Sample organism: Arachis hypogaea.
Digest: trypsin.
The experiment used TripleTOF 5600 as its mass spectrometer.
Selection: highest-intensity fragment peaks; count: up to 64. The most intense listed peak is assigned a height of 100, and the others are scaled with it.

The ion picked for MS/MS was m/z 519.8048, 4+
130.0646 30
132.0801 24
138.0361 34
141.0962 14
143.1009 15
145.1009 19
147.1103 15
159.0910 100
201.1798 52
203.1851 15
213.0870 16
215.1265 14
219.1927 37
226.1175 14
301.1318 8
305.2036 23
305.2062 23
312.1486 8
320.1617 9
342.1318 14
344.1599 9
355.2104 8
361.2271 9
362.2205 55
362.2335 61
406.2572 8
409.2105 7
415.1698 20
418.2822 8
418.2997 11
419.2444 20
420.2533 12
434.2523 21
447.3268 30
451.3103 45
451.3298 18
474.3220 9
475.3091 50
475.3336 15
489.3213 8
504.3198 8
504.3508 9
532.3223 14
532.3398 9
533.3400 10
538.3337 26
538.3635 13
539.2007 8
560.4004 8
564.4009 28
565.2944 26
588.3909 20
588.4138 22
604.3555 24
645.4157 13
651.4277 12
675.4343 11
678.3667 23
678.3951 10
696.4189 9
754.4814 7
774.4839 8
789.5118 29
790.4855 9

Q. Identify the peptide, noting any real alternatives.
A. [+304.2054]-GIIWNNWVPQLK[+304.2054]
P(correct): 0.99

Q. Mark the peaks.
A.
- W immonium, 159.0910
- b1+, 362.2335
- WNN internal, 415.1698
- a2+, 447.3268
- y1+, 451.3103
- b2+, 475.3091
- a3+, 560.4004
- y2+, 564.4009
- b3+, 588.3909
- y3-NH3+, 675.4343
- b4+, 774.4839
- y4+, 789.5118

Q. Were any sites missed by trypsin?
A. Zero.

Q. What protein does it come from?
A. Glycosyltransferase (Ahy_B04g073386, A0A444ZQA9), residues 309 to 320.